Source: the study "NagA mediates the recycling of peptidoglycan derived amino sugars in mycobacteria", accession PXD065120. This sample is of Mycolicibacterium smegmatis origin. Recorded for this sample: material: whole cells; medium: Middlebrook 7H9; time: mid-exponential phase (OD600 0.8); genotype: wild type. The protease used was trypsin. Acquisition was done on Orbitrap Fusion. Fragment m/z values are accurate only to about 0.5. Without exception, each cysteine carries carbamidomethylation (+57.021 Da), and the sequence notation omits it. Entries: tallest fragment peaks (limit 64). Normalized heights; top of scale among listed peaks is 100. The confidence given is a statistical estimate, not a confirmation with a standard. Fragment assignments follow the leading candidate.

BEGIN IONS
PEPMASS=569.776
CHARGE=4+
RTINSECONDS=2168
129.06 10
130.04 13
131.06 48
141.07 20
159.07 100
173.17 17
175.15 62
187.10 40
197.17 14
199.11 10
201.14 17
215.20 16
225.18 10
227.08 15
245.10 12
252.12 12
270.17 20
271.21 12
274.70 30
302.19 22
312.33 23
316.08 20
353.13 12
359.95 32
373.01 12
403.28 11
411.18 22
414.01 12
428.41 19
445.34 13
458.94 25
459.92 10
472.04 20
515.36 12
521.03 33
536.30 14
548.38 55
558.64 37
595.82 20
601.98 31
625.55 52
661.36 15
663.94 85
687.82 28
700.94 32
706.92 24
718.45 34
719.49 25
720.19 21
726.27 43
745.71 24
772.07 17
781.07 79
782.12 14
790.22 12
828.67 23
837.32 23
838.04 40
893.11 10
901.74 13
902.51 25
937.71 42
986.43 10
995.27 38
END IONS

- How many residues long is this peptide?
  A total of 20 residues.

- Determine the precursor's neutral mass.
  (m/z − 1.00728) × 4 = 2275.075 Da.

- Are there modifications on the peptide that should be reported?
  None.

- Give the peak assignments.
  {"175.15": "y1 +R", "312.33": "y2 +H", "411.18": "y3 +V", "548.38": "y4 +H", "274.70": "y4 2+", "661.36": "y5 +L", "718.45": "y6 +G", "359.95": "y6 2+", "428.41": "y7 2+ +H", "472.04": "y8 2+ +S", "536.30": "y9 2+ +E", "687.82": "y11 2+ +RF", "745.71": "y12 2+ +D", "781.07": "y13 2+ +A", "558.64": "y14 3+ +L", "601.98": "y15 3+ +E", "937.71": "y16 2+ +A", "625.55": "y16 3+", "995.27": "y17 2+ +D", "663.94": "y17 3+", "159.07": "b2 +TG", "403.28": "b4 +ED", "893.11": "y15-H2O 2+", "141.07": "b2-H2O", "270.17": "b3-H2O", "131.06": "a2", "521.03": "y13 3+ or b10-H2O 2+"}

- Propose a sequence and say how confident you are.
    TGEDAELADRFESHGLHVHR, probability 99%

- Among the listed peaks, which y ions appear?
  y1, y2, y3, y4, y5, y6, y7, y8, y9, y11, y12, y13, y14, y15, y16 and y17.

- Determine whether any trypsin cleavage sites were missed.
  Missed after R10; count 1.

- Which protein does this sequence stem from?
  4,4'-diaponeurosporenoate glycosyltransferase (MSMEG_1097, A0QRF4), residues 168 to 187.

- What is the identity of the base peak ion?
  The peak at m/z 159.07 is the ion b2, which here means the first 2 residues (TG), charge 1+.